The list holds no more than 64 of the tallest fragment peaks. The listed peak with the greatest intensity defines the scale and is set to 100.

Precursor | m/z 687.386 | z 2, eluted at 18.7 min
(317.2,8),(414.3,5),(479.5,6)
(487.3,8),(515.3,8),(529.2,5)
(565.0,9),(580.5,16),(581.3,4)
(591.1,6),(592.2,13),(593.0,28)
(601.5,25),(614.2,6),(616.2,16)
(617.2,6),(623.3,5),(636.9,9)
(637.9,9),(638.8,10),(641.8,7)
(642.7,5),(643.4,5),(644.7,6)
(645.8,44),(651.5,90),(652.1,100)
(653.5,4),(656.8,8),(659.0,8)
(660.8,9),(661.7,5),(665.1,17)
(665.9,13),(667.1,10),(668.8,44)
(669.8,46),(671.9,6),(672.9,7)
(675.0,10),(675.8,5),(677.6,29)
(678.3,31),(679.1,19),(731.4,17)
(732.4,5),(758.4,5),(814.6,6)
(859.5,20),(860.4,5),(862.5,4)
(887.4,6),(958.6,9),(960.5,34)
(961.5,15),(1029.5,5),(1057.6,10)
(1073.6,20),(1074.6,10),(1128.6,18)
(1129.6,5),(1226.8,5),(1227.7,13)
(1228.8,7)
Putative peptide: TAQLTKDEAVAVK (confidence 99%)
Mods: none | Elemental formula: C59H104N16O21 | Calculated monoisotopic mass: 1372.7562 Da | Backbone bonds with an ion: 12 of 12 | Source protein: Obg-like ATPase 1 (CHLRE_13g562150v5, A0A2K3CYZ7) | Location: 216-228 | Precursor neutral mass: 1372.757 Da | Order taken from the database: none
Labelled peaks: 960.5 y9 | 678.3 precursor-H2O++ | 601.5 y11++ | 859.5 y8 | 1073.6 y10 | 1128.6 b11 | 731.4 y7 | 961.5 y9 M+1 | 1227.7 b12 | 1057.6 b10 | 1074.6 y10 M+1 | 958.6 b9 | 636.9 y12++ | 565.0 b11++ | 515.3 b5 | 317.2 y3 | 1228.8 b12 M+1 | 887.4 b8 | 758.4 b7 | 1129.6 b11 M+1 | 860.4 y8 M+1 | 643.4 b6 | 414.3 b4 | 732.4 y7 M+1

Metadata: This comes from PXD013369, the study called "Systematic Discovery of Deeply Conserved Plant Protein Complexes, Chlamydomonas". The analysed material came from Chlamydomonas reinhardtii. Conditions of this sample: run type: fraction series; material: whole cells; fraction: 50. Proteins were subjected to digestion with trypsin. The experiment used CID for fragmentation. MS2 resolution: low (0.5 m/z tolerance).